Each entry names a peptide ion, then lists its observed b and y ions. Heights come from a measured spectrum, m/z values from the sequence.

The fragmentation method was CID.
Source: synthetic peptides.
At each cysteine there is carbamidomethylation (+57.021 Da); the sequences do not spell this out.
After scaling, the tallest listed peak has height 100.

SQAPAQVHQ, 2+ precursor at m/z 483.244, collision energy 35
216.098: 58 <b2>
284.135: 7 <y2>
287.135: 63 <b3>
340.180: 3 <y6(2+)>
375.698: 14 <y7(2+)>
383.204: 8 <y3>
384.188: 2 <b4>
410.209: 2 <b8(2+)>
439.728: 2 <y8(2+)>
455.225: 2 <b5>
511.262: 5 <y4>
582.299: 2 <y5>
583.283: 5 <b6>
679.352: 100 <y6>
682.352: 6 <b7>
750.389: 67 <y7>
819.411: 3 <b8>

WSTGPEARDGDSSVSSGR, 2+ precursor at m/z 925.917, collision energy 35
319.172: 2 <y3>
406.204: 3 <y4>
592.305: 3 <y6>
597.279: 16 <y12(2+)>
658.283: 2 <b6>
661.800: 7 <y13(2+)>
679.337: 91 <y7>
710.327: 4 <y14(2+)>
729.320: 2 <b7>
738.837: 6 <y15(2+)>
789.361: 5 <y16(2+)>
794.364: 2 <y8>
838.861: 3 <b17(2+)>
851.385: 47 <y9>
885.421: 7 <b8>
966.412: 9 <y10>
1000.448: 44 <b9>
1057.470: 2 <b10>
1172.497: 100 <b11>
1193.551: 5 <y12>
1259.529: 1 <b12>
1346.561: 2 <b13>
1445.629: 4 <b14>
1532.661: 2 <b15>
1676.715: 3 <b17>

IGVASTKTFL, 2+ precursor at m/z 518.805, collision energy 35
171.113: 9 <b2>
270.181: 25 <b3>
279.170: 18 <y2>
329.200: 1 <b7(2+)>
341.218: 27 <b4>
379.724: 1 <b8(2+)>
380.218: 5 <y3>
384.219: 2 <y7(2+)>
428.250: 8 <b5>
433.753: 19 <y8(2+)>
453.258: 26 <b9(2+)>
462.263: 17 <y9(2+)>
508.313: 15 <y4>
529.298: 4 <b6>
609.361: 33 <y5>
657.393: 14 <b7>
696.393: 87 <y6>
758.441: 31 <b8>
767.430: 100 <y7>
866.498: 18 <y8>
905.509: 47 <b9>
923.520: 22 <y9>

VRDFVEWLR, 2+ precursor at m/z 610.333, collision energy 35
175.119: 8 <y1>
256.177: 13 <b2>
288.203: 14 <y2>
371.204: 28 <b3>
425.235: 2 <y6(2+)>
466.735: 6 <b7(2+)>
474.282: 85 <y3>
518.272: 8 <b4>
523.277: 3 <b8(2+)>
560.799: 13 <y8(2+)>
603.325: 13 <y4>
617.341: 12 <b5>
702.393: 24 <y5>
746.383: 100 <b6>
849.462: 63 <y6>
932.462: 52 <b7>
964.489: 83 <y7>
1045.547: 48 <b8>

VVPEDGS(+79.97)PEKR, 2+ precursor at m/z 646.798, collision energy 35
303.214: 5 <y2>
499.203: 52 <y8(2+)>
529.309: 4 <y4>
540.266: 2 <b5>
547.729: 100 <y9(2+)>
559.742: 1 <b10(2+)>
597.288: 91 <b6>
753.329: 3 <y6>
868.356: 1 <y7>
990.382: 2 <b9>
997.399: 1 <y8>
1094.451: 6 <y9>
1118.477: 1 <b10>

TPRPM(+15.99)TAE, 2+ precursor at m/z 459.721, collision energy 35
148.060: 29 <y1>
199.108: 2 <b2>
219.098: 12 <y2>
300.152: 2 <b5(2+)>
320.145: 7 <y3>
350.676: 35 <b6(2+)>
355.209: 17 <b3>
386.195: 100 <b7(2+)>
409.197: 12 <y7(2+)>
452.262: 2 <b4>
564.233: 13 <y5>
599.297: 17 <b5>
700.345: 27 <b6>
720.334: 6 <y6>
771.382: 74 <b7>
817.387: 1 <y7>